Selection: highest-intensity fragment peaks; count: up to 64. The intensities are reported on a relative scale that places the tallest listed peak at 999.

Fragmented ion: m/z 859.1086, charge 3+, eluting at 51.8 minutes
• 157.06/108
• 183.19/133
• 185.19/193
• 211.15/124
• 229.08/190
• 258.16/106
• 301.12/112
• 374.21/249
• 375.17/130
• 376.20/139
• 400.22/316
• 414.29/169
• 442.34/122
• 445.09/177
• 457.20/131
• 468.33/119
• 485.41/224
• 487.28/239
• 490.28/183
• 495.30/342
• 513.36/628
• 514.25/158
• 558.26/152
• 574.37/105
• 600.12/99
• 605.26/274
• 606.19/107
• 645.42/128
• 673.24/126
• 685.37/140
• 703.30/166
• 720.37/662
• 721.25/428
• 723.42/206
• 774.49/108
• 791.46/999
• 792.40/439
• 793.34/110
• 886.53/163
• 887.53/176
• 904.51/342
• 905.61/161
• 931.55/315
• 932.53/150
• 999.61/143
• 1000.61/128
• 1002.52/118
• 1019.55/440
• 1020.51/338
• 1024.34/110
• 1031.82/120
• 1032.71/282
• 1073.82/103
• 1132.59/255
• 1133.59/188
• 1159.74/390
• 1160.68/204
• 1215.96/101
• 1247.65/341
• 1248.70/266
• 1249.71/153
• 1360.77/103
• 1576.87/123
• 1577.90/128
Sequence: LAATGVPIYISELDLDIADDNTQK
Conf.: almost certain
Other contenders: n/a
PTMs: none
Formula: C113H183N27O41
Monoisotopic mass: 2574.3065 Da
Precursor mass error: -1.0 ppm
Backbone bonds with an ion: 16 of 23
Source protein: Beta-xylanase (Ccel_1230, B8I0L1)
Residues: 251-274
Interpreted peaks: 376.20 y3 | 490.28 y4 | 605.26 y5 | 720.37 y6 | 791.46 y7 | 904.51 y8 | 1019.55 y9 | 1132.59 y10 | 1247.65 y11 | 1360.77 y12 | 1576.87 y14 | 185.19 b2 | 414.29 b5 | 513.36 b6 | 723.42 b8 | 886.53 b9 | 999.61 b10 | 258.16 y2-17 | 703.30 y6-17 | 887.53 y8-17 | 1002.52 y9-17 | 495.30 b6-18 | 485.41 a6 | 514.25 b6 M+1 | 606.19 y5 M+1 | 792.40 y7 M+1 | 905.61 y8 M+1 | 1020.51 y9 M+1 | 1133.59 y10 M+1 | 1248.70 y11 M+1 | 1577.90 y14 M+1

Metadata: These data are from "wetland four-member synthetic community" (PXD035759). Sample details: organism: Ruminiclostridium cellulolyticum + Desulfovibrio vulgaris + Methanospirillum hungatei + Methanosaeta concilii; strain: H10 + Hildenborough + JF-1 + GP6; material: cells (quad-culture cell pellet); medium: modified VM medium with 10 g/L cellulose. Proteins were proteolysed with trypsin. MS2 spectra: HCD, acquired on LTQ Orbitrap Elite. Fragments were measured at unit resolution, so match them within 0.5 m/z.